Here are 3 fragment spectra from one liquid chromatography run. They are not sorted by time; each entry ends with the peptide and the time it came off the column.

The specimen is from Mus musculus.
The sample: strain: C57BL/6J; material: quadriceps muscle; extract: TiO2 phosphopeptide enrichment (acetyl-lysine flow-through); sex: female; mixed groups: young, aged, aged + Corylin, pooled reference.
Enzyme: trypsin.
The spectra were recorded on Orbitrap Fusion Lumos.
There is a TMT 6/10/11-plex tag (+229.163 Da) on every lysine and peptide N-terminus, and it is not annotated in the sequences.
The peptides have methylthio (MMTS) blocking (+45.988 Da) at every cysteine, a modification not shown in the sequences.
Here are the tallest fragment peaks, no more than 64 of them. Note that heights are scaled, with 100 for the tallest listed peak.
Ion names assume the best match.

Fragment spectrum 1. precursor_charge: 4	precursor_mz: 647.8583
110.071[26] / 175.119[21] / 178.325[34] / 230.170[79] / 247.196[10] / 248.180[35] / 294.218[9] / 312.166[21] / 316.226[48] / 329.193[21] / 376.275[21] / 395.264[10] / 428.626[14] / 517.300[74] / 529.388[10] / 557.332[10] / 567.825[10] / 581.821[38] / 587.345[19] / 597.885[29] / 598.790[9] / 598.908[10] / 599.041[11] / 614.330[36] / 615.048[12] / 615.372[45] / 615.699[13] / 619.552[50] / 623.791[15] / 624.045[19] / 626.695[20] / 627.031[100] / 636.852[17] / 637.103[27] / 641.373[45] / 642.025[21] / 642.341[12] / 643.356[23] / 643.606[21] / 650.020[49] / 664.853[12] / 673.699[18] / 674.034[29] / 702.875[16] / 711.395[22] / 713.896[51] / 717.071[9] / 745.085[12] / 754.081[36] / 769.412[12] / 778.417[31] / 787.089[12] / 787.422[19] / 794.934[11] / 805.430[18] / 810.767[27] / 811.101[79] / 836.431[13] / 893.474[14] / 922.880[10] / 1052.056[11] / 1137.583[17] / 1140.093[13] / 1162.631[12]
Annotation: 175.119 -> y1+ +R; 329.193 -> y3+ +PG; 641.373 -> y6+ +ALQ; 557.332 -> y8++ +KD; 713.896 -> y11++ +PSE; 778.417 -> y12++ +E; 294.218 -> b1++ +K; 395.264 -> b3++ +TT; 517.300 -> b5++ +ED; 1162.631 -> b6+ +E; 581.821 -> b6++; 650.020 -> b11+++; 673.699 -> b12+++ +A; 711.395 -> b13+++ +L; 754.081 -> b14+++ +Q; 312.166 -> y3-NH3+; 769.412 -> y12-H2O++; 664.853 -> b8-H2O++; 643.356 -> parent-H2O++++; 643.606 -> parent-NH3++++; 230.170 -> tag ion; 674.034 -> b12+++ iso1
Call: KTTEDEPSEKDALQPGR - 0.99
RT: 31.7 min

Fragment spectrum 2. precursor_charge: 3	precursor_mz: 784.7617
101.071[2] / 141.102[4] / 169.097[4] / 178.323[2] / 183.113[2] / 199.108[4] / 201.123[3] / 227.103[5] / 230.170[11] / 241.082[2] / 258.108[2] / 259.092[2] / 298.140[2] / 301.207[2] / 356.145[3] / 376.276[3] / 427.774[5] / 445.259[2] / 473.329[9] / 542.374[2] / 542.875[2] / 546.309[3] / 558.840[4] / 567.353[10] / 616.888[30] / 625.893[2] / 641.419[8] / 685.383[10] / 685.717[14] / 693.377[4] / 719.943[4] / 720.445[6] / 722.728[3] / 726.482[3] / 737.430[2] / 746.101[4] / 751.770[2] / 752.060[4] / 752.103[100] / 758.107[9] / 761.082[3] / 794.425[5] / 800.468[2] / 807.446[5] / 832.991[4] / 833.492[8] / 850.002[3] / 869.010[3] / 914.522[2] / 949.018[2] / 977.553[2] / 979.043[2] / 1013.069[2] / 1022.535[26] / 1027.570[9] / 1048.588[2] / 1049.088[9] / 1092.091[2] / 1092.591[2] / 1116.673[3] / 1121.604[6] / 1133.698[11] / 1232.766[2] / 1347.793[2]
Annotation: 376.276 -> y1+ +K; 473.329 -> y2+ +P; 641.419 -> y4+ +PA; 427.774 -> y6++ +GR; 301.207 -> b1+ +A; 445.259 -> b3+ +GS; 546.309 -> b4+ +T; 693.377 -> b5+ +F; 794.425 -> b6+ +T; 1022.535 -> b8+ +ID; 1121.604 -> b9+ +V; 1133.698 -> y9-H3PO4+; 567.353 -> y9-H3PO4++; 1232.766 -> y10-H3PO4+; 616.888 -> y10-H3PO4++; 1347.793 -> y11-H3PO4+; 977.553 -> y17-H3PO4++; 807.446 -> b14-H3PO4++; 752.103 -> parent-H3PO4+++; 141.102 -> internal PA-CO; 169.097 -> internal PA; 230.170 -> tag ion
Call: AGSTFTIDVPIS[Phospho]GRPAPK - 0.99
RT: 59.1 min

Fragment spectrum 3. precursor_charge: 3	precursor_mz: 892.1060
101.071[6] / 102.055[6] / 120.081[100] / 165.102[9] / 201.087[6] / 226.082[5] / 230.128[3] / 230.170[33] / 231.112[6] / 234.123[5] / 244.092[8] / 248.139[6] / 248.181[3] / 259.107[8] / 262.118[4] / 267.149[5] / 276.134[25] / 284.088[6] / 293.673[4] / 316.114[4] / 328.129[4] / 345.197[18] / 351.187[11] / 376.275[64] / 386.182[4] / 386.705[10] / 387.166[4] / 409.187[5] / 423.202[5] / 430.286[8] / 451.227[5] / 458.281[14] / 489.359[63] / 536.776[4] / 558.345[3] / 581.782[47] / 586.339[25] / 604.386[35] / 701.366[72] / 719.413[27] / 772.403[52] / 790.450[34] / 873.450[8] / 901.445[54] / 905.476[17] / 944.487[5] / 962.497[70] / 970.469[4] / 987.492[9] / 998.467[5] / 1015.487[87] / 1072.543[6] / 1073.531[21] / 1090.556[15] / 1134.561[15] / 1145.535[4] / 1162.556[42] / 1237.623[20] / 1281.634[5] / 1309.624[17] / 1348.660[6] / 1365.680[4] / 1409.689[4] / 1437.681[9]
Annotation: 376.275 -> y1+ +K; 489.359 -> y2+ +L; 604.386 -> y3+ +D; 719.413 -> y4+ +D; 790.450 -> y5+ +A; 905.476 -> y6+ +D; 962.497 -> y7+ +G; 1090.556 -> y8+ +Q; 1237.623 -> y9+ +F; 1365.680 -> y10+ +Q; 345.197 -> b1+ +D; 458.281 -> b2+ +L; 586.339 -> b3+ +Q; 701.366 -> b4+ +D; 772.403 -> b5+ +A; 901.445 -> b6+ +E; 1015.487 -> b7+ +N; 1162.556 -> b8+ +F; 1309.624 -> b9+ +F; 1437.681 -> b10+ +Q; 944.487 -> y7-H2O+; 1072.543 -> y8-H2O+; 1073.531 -> y8-NH3+; 536.776 -> y8-H2O++; 1348.660 -> y10-NH3+; 998.467 -> b7-NH3+; 1145.535 -> b8-NH3+; 430.286 -> a2+; 558.345 -> a3+; 873.450 -> a6+; 987.492 -> a7+; 1134.561 -> a8+; 1281.634 -> a9+; 1409.689 -> a10+; 201.087 -> internal AE; 234.123 -> internal NF-CO; 244.092 -> internal QD; 248.139 -> internal FQ-CO; 262.118 -> internal NF; 276.134 -> internal FQ; 316.114 -> internal DAE; 409.187 -> internal NFF; 423.202 -> internal FFQ; 101.071 -> immonium Q; 102.055 -> immonium E; 120.081 -> immonium F; 230.170 -> tag ion
Call: DLQDAENFFQFQGDADDLK - 0.99
RT: 76.0 min